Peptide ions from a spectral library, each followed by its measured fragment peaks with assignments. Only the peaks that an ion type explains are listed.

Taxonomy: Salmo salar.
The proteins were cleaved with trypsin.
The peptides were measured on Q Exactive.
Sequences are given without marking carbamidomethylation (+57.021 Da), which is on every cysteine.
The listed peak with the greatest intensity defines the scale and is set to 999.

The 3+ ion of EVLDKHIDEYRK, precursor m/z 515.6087
1) 960.490 : 559 [y7]
2) 943.467 : 63 [y7-17]
3) 823.430 : 786 [y6]
4) 806.409 : 53 [y6-17]
5) 710.347 : 827 [y5]
6) 693.325 : 85 [y5-17]
7) 658.851 : 289 [y10^2]
8) 602.310 : 658 [y9^2]
9) 595.319 : 537 [y4]
10) 544.796 : 344 [y8^2]
11) 494.274 : 119 [internal LDKH]
12) 480.749 : 873 [y7^2]
13) 466.277 : 420 [y3]
14) 401.873 : 60 [y9^3]
15) 381.188 : 82 [internal DKH]
16) 366.177 : 48 [internal HID]
17) 357.215 : 87 [internal LDK]
18) 289.159 : 51 [y4-18^2]
19) 251.151 : 169 [internal HI]
20) 244.129 : 279 [internal DK]
21) 229.118 : 231 [b2]
22) 223.155 : 211 [internal HI-28]
23) 201.123 : 999 [a2]
ID confidence: 0.99